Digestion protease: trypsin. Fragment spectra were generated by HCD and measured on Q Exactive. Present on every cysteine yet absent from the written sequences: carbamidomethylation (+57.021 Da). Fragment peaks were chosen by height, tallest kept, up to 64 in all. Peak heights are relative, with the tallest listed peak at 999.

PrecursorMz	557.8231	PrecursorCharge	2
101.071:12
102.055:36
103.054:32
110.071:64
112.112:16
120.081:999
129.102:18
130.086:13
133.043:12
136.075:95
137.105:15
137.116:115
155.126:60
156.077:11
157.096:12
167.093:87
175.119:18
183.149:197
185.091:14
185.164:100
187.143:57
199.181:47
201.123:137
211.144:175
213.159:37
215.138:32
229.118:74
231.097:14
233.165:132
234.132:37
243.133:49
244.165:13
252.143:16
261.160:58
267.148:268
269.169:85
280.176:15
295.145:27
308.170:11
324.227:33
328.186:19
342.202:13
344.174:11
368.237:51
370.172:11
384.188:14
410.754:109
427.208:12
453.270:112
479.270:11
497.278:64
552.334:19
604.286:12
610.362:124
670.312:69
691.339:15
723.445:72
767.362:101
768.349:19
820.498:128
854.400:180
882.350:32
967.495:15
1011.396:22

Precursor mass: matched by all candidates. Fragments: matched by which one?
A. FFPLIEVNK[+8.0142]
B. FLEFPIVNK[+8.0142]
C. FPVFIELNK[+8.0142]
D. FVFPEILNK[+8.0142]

FFPLIEVNK[+8.0142], listed as A. How many b and y ions does each candidate match? 9 for A, 4 for B, 2 for C and 2 for D.

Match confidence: firm
Annotated peaks: 102.055: imm(E), 120.081: imm(F), 137.116: y1-18, 155.126: y1, 183.149: internal PL-28, 201.123: internal EV-28, 211.144: internal PL, 215.138: internal IE-28, 229.118: internal EV, 243.133: internal IE, 252.143: y2-17, 267.148: a2, 269.169: y2, 295.145: b2, 324.227: internal PLI, 342.202: internal IEV, 368.237: y3, 410.754: y7(2+), 453.270: internal PLIE, 479.270: y4-18, 497.278: y4, 552.334: internal PLIEV, 610.362: y5, 723.445: y6, 820.498: y7